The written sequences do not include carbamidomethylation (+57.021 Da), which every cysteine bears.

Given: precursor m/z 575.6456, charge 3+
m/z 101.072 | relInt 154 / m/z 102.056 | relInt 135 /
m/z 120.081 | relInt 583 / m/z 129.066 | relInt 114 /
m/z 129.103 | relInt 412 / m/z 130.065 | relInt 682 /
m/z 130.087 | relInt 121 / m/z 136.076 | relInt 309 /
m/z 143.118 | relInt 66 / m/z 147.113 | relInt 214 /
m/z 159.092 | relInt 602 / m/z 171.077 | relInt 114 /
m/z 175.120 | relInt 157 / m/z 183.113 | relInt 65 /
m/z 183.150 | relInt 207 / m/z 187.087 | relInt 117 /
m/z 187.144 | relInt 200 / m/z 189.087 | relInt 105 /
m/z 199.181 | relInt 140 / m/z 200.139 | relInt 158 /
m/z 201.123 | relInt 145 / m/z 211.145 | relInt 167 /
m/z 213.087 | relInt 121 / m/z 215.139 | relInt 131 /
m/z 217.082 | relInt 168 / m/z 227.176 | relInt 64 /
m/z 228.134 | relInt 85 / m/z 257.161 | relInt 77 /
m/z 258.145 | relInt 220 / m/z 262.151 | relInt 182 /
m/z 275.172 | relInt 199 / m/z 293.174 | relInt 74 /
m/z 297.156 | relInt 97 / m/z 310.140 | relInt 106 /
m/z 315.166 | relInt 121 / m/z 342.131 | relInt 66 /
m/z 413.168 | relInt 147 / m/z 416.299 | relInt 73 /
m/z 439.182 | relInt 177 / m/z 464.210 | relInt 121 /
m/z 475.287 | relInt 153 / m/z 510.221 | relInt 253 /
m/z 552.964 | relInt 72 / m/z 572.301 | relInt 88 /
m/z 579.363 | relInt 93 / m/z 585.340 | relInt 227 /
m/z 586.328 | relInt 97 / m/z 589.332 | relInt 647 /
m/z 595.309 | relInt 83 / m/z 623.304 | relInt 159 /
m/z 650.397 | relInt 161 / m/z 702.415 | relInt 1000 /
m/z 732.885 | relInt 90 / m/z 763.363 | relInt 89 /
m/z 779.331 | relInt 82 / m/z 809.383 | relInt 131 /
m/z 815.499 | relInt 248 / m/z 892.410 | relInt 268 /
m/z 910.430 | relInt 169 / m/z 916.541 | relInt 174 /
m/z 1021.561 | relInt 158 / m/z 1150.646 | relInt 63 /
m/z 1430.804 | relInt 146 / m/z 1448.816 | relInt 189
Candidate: LPPDEAWTIINSIQK
Est. probability: 99%
PTMs: none | Chemical formula: C79H125N19O24 | Explained intensity: 53% | Backbone bonds with an ion: 9 of 14 | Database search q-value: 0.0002 | Measured neutral mass: 1723.915 Da
Assignments:
101.07  imm(Q)
102.06  imm(E)
129.10  y1-H2O
130.09  y1-NH3
147.11  y1
159.09  imm(W)
183.15  a2
211.15  b2
257.16  y2-H2O
258.15  y2-NH3
275.17  y2
297.16  internal INS-H2O
310.14  internal PPD
315.17  internal INS
342.13  internal PDE
413.17  internal PDEA
439.18  internal PPDE
475.29  y4
510.22  internal PPDEA
572.30  y5-NH3
589.33  y5
595.31  a6
623.30  b6
702.42  y6
809.38  b7
815.50  y7
910.43  b8
916.54  y8

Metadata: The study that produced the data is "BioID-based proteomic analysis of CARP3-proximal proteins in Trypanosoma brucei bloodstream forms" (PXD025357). Material from Trypanosoma brucei was analysed. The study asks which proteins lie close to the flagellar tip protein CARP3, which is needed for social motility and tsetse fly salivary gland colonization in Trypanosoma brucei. Conditions of this sample: material: cells; time: bloodstream form. Enzyme used for proteolysis: trypsin. MS instrument: Q Exactive. Fragments with a clear isotope pattern were recalculated as singly charged ions.